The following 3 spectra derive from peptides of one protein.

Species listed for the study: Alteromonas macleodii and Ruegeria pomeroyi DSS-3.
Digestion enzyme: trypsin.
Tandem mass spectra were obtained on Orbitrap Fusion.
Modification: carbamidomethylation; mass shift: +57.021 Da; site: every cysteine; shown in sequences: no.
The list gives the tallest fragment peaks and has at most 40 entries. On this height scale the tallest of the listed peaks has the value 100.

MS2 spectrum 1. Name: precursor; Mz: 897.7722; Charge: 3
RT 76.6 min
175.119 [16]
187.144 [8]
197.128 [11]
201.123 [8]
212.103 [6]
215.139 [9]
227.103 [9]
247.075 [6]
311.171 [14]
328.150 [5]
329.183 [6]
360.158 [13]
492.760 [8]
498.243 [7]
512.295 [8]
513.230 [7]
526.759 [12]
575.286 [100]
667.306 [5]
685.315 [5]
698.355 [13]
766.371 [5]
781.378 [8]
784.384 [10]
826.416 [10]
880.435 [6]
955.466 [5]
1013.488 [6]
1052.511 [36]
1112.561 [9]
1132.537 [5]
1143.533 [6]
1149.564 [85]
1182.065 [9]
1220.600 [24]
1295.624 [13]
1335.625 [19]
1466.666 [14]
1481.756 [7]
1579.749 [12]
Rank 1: LTNPETGQTAVLMDAPPEQGETVHR (secure, 98%)
Peak annotations:
175.119 [16] "y1+"
187.144 [8] "a2+"
197.128 [11] "b2-H2O+"
201.123 [8] "int(TV)"
212.103 [6] "int(NP)"
215.139 [9] "b2+"
227.103 [9] "int(PE)"
247.075 [6] "int(MD)"
311.171 [14] "b3-H2O+"
328.150 [5] "int(PET)"
329.183 [6] "b3+"
360.158 [13] "int(LMD)"
492.760 [8] "?"
498.243 [7] "?"
512.295 [8] "y4+"
513.230 [7] "int(PETGQ)"
526.759 [12] "y9++"
575.286 [100] "y10++"
667.306 [5] "?"
685.315 [5] "?"
698.355 [13] "y6+"
766.371 [5] "?"
781.378 [8] "y14-H2O++"
784.384 [10] "?"
826.416 [10] "y7+"
880.435 [6] "?"
955.466 [5] "y8+"
1013.488 [6] "b10+"
1052.511 [36] "y9+"
1112.561 [9] "b11+"
1132.537 [5] "y10-NH3+"
1143.533 [6] "?"
1149.564 [85] "y10+"
1182.065 [9] "y22++"
1220.600 [24] "y11+"
1295.624 [13] "?"
1335.625 [19] "y12+"
1466.666 [14] "y13+"
1481.756 [7] "?"
1579.749 [12] "y14+"

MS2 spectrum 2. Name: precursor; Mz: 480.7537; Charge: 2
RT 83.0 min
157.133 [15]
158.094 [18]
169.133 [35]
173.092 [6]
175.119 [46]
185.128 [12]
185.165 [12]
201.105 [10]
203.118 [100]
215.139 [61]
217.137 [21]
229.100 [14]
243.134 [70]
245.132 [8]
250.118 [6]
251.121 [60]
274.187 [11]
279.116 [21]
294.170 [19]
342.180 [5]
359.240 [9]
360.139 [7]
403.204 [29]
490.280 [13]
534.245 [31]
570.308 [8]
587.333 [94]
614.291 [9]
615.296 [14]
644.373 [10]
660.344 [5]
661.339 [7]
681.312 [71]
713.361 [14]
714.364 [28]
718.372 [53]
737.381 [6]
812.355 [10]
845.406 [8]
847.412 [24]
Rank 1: IEMPMIAR (secure, 99%)
Peak annotations:
157.133 [15] "int(IA-CO)"
158.094 [18] "y1-NH3+"
169.133 [35] "?"
173.092 [6] "?"
175.119 [46] "y1+"
185.128 [12] "int(IA)"
185.165 [12] "?"
201.105 [10] "int(MP-CO)"
203.118 [100] "?"
215.139 [61] "a2+"
217.137 [21] "int(MI-CO)"
229.100 [14] "int(MP)"
243.134 [70] "b2+"
245.132 [8] "int(MI)"
250.118 [6] "?"
251.121 [60] "?"
274.187 [11] "?"
279.116 [21] "?"
294.170 [19] "y5++"
342.180 [5] "?"
359.240 [9] "y3+"
360.139 [7] "int(MPM)"
403.204 [29] "?"
490.280 [13] "y4+"
534.245 [31] "?"
570.308 [8] "y5-NH3+"
587.333 [94] "y5+"
614.291 [9] "?"
615.296 [14] "?"
644.373 [10] "?"
660.344 [5] "?"
661.339 [7] "?"
681.312 [71] "?"
713.361 [14] "?"
714.364 [28] "?"
718.372 [53] "y6+"
737.381 [6] "?"
812.355 [10] "?"
845.406 [8] "?"
847.412 [24] "y7+"
Probable co-eluting peptide: FMFMGNGR/2 at m/z 480.21, with b2+ = 279.116, y4+ = 403.204, y5+ = 534.245, y6+ = 681.312, y7+ = 812.355

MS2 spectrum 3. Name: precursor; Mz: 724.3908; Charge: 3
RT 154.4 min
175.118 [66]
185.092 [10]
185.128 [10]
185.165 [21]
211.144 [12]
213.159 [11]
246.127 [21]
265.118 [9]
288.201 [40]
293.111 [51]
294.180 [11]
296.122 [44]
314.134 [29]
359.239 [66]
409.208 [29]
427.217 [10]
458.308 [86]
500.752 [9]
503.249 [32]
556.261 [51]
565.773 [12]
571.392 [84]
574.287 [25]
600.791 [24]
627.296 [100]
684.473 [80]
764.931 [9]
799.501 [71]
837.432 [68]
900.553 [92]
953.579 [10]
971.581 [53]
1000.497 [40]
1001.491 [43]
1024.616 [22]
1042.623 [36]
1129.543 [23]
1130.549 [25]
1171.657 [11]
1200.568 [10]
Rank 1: DPTLEAPLYEAATDLLVALR (secure, 99%)
Peak annotations:
175.118 [66] "y1+"
185.092 [10] "a2+"
185.128 [10] "int(AL)"
185.165 [21] "int(LV-CO)"
211.144 [12] "int(PL)"
213.159 [11] "int(LV)"
246.127 [21] "?"
265.118 [9] "int(YE-CO)"
288.201 [40] "y2+"
293.111 [51] "int(YE)"
294.180 [11] "?"
296.122 [44] "b3-H2O+"
314.134 [29] "b3+"
359.239 [66] "y3+"
409.208 [29] "b4-H2O+"
427.217 [10] "b4+"
458.308 [86] "y4+"
500.752 [9] "?"
503.249 [32] "int(PLYE)"
556.261 [51] "b5+"
565.773 [12] "?"
571.392 [84] "y5+"
574.287 [25] "int(PLYEA)"
600.791 [24] "?"
627.296 [100] "b6+"
684.473 [80] "y6+"
764.931 [9] "?"
799.501 [71] "y7+"
837.432 [68] "b8+"
900.553 [92] "y8+"
953.579 [10] "y9-H2O+"
971.581 [53] "y9+"
1000.497 [40] "b9+"
1001.491 [43] "b9+ isotope"
1024.616 [22] "y10-H2O+"
1042.623 [36] "y10+"
1129.543 [23] "b10+"
1130.549 [25] "b10+ isotope"
1171.657 [11] "y11+"
1200.568 [10] "b11+"

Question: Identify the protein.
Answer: Aminoglycoside phosphotransferase domain-containing protein (SPO3870, Q5LLQ2, Ruegeria pomeroyi).

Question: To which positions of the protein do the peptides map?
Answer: LTNPETGQTAVLMDAPPEQGETVHR (46-70), DPTLEAPLYEAATDLLVALR (115-134), IEMPMIAR (249-256).

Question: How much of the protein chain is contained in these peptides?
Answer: Covered: 53 of 344 residues = 15%.